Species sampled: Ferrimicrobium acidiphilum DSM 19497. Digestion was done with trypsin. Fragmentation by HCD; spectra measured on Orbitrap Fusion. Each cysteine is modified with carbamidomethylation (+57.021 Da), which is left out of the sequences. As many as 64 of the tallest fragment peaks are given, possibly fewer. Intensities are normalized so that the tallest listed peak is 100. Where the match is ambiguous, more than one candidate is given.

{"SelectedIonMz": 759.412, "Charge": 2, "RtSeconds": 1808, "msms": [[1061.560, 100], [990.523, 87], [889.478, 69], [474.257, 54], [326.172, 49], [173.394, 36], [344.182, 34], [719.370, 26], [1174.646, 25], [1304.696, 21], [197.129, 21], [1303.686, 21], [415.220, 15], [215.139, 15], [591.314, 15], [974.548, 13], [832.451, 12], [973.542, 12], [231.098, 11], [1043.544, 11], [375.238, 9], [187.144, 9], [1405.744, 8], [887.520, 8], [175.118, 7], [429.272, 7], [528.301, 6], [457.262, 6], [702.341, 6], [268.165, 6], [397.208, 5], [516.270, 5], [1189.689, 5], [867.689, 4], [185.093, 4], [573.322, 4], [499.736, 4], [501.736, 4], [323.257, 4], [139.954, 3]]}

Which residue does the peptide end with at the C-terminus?
R, that is, arginine.

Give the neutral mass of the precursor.
1516.809 Da = 2 × (m/z − 1.00728).

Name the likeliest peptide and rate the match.
ITEIATGLQTDSLR
Certainty: 99%

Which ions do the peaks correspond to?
[(175.118, "y(1)+"), (187.144, "a(2)+"), (197.129, "b(2)-H2O+"), (215.139, "b(2)+"), (231.098, "int TE"), (326.172, "b(3)-H2O+"), (344.182, "b(3)+"), (375.238, "y(3)+"), (415.220, "int TEIA"), (429.272, "a(4)+"), (457.262, "b(4)+"), (528.301, "b(5)+"), (591.314, "y(5)+"), (702.341, "y(6)-NH3+"), (719.370, "y(6)+"), (832.451, "y(7)+"), (889.478, "y(8)+"), (990.523, "y(9)+"), (1043.544, "y(10)-H2O+"), (1061.560, "y(10)+"), (1174.646, "y(11)+"), (1303.686, "y(12)+"), (1304.696, "y(12)+ 13C")]